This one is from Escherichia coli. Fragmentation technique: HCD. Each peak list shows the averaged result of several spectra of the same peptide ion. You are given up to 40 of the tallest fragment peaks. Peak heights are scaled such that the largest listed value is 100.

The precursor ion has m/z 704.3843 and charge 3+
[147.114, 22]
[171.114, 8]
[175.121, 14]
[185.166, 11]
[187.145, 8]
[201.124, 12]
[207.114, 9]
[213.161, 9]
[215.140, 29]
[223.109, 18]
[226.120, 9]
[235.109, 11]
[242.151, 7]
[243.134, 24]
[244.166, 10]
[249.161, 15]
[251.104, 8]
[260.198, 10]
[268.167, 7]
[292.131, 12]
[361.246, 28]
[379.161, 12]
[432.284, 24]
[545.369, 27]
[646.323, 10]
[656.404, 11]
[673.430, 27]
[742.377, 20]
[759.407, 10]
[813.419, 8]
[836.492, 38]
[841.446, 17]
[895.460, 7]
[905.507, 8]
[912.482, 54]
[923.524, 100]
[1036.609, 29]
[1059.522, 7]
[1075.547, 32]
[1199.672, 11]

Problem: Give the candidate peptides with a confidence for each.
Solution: LEQNKEVAYLSYQLATIK [very strong]

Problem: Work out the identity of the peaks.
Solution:
y1	147.114
internal-VA	171.114
internal-LS	201.124
internal-AY-CO	207.114
a2	215.140
internal-SY-CO	223.109
internal-AY	235.109
internal-QL	242.151
b2	243.134
internal-SY	251.104
y2	260.198
internal-YQ	292.131
y3	361.246
internal-SYQ	379.161
y4	432.284
y5	545.369
y6-NH3	656.404
y6	673.430
b6	742.377
y7	836.492
b7	841.446
b8-NH3	895.460
y8-H2O	905.507
b8	912.482
y8	923.524
y9	1036.609
b9	1075.547
y10	1199.672

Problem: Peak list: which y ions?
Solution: y1, y2, y3, y4, y5, y6, y7, y8, y9 and y10.

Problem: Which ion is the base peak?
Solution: What appears at m/z 923.524 is y8, namely the last 8 residues (SYQLATIK), charge 1+.

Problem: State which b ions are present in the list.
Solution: b2, b6, b7, b8 and b9.